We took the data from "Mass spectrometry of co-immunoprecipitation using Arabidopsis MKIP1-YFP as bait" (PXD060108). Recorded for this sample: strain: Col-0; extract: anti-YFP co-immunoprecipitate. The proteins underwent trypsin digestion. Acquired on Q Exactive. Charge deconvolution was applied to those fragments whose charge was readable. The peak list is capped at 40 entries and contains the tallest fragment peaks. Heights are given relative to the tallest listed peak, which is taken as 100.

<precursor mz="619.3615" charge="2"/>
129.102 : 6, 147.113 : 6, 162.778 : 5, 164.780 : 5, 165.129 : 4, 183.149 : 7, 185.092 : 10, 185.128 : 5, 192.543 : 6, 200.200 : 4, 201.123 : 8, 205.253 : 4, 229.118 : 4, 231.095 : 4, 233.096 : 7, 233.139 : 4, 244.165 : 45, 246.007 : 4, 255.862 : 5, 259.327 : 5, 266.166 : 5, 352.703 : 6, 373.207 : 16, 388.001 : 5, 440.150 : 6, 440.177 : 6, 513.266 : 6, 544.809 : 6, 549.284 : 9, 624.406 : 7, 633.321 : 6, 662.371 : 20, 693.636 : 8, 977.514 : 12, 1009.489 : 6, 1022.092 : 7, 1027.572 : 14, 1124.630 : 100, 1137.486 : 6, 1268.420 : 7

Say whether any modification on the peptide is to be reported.
The answer is no.

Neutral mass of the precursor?
The value is 1236.708 Da, the product of (m/z − 1.00728) and 2.

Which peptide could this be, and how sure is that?
LPSSQTPGILPK
Posterior probability: 99%

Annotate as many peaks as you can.
y1-H2O 129.102; y1 147.113; a2 183.149; int(PS) 185.092; y2 244.165; b5 513.266; y6 624.406; y10 1027.572; y11 1124.630

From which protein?
DNA polymerase alpha catalytic subunit (POLA, Q9FHA3), residues 947 to 958; the same sequence is also encoded elsewhere (other genes: 2).

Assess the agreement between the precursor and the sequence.
The error is +0.5 ppm relative to the theoretical m/z of 619.3612.